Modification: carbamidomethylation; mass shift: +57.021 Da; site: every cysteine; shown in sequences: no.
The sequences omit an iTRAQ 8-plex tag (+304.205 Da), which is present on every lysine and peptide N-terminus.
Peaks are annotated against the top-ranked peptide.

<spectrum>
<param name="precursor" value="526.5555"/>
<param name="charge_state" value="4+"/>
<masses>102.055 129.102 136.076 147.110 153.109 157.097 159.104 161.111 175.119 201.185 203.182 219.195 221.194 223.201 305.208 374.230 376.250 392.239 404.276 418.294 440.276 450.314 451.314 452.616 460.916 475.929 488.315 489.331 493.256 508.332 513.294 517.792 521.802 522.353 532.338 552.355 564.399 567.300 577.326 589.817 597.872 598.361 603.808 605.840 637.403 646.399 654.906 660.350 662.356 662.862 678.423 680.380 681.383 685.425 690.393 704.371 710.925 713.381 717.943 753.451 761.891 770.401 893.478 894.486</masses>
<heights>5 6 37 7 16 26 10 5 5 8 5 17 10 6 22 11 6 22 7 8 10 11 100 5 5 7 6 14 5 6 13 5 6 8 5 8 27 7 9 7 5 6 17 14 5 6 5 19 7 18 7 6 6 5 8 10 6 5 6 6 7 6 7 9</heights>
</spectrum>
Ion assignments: 451.314 is y1 +K | 564.399 is y2 +L | 418.294 is b1 +L | 646.399 is b3 +ID | 392.239 is b4^2 +H | 513.294 is b6^2 +LE | 577.326 is b7^2 +Q | 605.840 is b8^2 +G | 662.862 is b9^2 +N | 713.381 is b10^2 +T | 770.401 is b11^2 +N | 704.371 is b10-H2O^2 | 761.891 is b11-NH3^2 | 102.055 is immonium E | 305.208 is whole tag
Possible peptides:
* LIDHLEQGNTNLK (99%)
Precursor mass error: -0.8 ppm
Intensity explained: 39%
Cleavages seen: 10 of 12
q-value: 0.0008
Protein's organism: Phaeodactylum tricornutum
Order not shown by the fragments: I2-D3, L5-E6

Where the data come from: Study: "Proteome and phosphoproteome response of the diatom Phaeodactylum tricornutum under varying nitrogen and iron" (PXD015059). Organism: Phaeodactylum tricornutum. The sample: material: cells. Proteins were digested with trypsin. Spectra were acquired on LTQ Orbitrap Velos.